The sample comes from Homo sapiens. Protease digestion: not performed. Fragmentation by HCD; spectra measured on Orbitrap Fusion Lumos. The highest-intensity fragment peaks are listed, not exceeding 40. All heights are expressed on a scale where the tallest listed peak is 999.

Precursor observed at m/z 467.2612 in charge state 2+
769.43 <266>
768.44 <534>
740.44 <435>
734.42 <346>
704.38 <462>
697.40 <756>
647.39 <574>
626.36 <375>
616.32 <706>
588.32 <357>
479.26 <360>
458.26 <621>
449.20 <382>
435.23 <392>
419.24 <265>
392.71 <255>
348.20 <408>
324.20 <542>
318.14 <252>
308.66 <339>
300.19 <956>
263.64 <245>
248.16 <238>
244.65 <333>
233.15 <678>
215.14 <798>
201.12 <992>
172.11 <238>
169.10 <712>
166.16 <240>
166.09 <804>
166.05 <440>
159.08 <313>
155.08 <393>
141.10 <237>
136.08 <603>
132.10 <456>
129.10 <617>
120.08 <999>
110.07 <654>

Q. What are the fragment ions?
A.
132.10  y1
300.19  y3
647.39  y6
324.20  y6++
734.42  y7
419.24  y4-H2O
479.26  b5-H2O
616.32  b6-H2O
308.66  b6-H2O++
392.71  b8-H2O++
172.11  a2
458.26  p-H2O++
348.20  int PLH
435.23  int SPLH
110.07  imm H

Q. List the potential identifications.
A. QASPLHPAL
P(correct): 0.99
Lower-ranked matches: none found

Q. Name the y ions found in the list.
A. y1, y3, y6 and y7.

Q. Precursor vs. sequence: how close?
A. Expected m/z 467.2613; deviation -0.1 ppm.

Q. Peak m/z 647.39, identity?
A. mz=647.39; ion=y6; description=the last 6 residues (PLHPAL), charge 1+

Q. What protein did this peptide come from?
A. Glycosylated lysosomal membrane protein (GLMP, Q8WWB7), residues 301 to 309.